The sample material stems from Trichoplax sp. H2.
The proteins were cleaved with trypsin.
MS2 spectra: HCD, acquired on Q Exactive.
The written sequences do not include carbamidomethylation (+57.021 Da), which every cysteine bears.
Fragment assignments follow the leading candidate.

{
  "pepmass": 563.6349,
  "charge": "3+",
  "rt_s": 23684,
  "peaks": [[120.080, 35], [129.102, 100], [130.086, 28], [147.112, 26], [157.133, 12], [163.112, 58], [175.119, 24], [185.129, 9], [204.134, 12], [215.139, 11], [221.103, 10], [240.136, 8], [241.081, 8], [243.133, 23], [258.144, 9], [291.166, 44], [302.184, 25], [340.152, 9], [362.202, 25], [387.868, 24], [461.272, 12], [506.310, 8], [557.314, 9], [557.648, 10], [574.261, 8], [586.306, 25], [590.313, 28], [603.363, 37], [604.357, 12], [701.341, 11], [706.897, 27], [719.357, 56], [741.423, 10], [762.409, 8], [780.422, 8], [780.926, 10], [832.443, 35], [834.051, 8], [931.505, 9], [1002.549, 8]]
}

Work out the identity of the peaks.
147.112 -> y1+ +K, 204.134 -> y2+ +G, 291.166 -> y3+ +S, 362.202 -> y4+ +A, 461.272 -> y5+ +V, 590.313 -> y6+ +E, 719.357 -> y7+ +E, 832.443 -> y8+ +I, 931.505 -> y9+ +V, 1002.549 -> y10+ +A, 185.129 -> b2+ +LA, 574.261 -> b6+, 129.102 -> y1-H2O+, 130.086 -> y1-NH3+, 701.341 -> y7-H2O+, 157.133 -> a2+, 240.136 -> VAS-H2O internal, 258.144 -> VAS internal

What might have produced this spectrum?
LAAGCTLAVIEEVASGK (prob. 99%)

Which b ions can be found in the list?
b2 and b6.

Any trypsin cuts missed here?
None.